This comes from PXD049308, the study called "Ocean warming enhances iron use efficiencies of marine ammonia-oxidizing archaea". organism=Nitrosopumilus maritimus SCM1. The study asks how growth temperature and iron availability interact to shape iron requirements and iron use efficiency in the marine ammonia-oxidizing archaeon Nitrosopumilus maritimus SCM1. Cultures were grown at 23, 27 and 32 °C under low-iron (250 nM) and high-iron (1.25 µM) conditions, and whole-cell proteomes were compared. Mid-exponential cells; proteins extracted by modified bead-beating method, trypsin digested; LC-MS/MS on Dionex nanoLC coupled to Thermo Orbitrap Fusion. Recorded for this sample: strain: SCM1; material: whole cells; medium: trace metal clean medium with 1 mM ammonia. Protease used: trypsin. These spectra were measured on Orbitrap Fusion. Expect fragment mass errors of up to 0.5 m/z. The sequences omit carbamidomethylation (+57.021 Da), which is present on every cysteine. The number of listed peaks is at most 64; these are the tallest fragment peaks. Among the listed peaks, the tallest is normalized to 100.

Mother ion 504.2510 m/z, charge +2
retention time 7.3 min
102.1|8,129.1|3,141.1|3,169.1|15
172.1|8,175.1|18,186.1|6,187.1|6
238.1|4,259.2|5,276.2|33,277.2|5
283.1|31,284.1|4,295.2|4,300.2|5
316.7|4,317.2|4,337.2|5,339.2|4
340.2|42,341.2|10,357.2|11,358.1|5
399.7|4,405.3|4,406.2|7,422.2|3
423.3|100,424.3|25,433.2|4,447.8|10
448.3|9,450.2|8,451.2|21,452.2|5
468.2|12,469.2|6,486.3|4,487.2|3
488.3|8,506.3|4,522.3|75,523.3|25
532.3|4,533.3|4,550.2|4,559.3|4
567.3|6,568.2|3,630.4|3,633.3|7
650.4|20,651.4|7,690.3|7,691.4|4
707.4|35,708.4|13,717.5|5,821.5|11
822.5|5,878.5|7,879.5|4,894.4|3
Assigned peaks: {"a1": 102.1, "b2-H2O": 169.1, "y1": 175.1, "b2": 187.1, "y2-NH3": 259.2, "y2": 276.2, "b3-H2O": 283.1, "b4-H2O": 340.2, "y3-H2O": 405.3, "y3-NH3": 406.2, "y3": 423.3, "y3 iso1": 424.3, "b5-H2O": 468.2, "b5": 486.3, "y4": 522.3, "y4 iso1": 523.3, "b6-H2O": 567.3, "y5-NH3": 633.3, "y5": 650.4, "y5 iso1": 651.4, "y6": 707.4, "y6 iso1": 708.4, "y7": 821.5, "y7 iso1": 822.5, "y8": 878.5, "y8 iso1": 879.5}
Leading candidate: EGNGQVFTR
Est. probability: 0.99
Modified residues: none; Calculated mass: 1006.4832 Da; Cleavages seen: 8 of 8; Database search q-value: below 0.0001; Species: Nitrosopumilus maritimus; Precursor neutral mass: 1006.487 Da; Residues the ladder does not order: none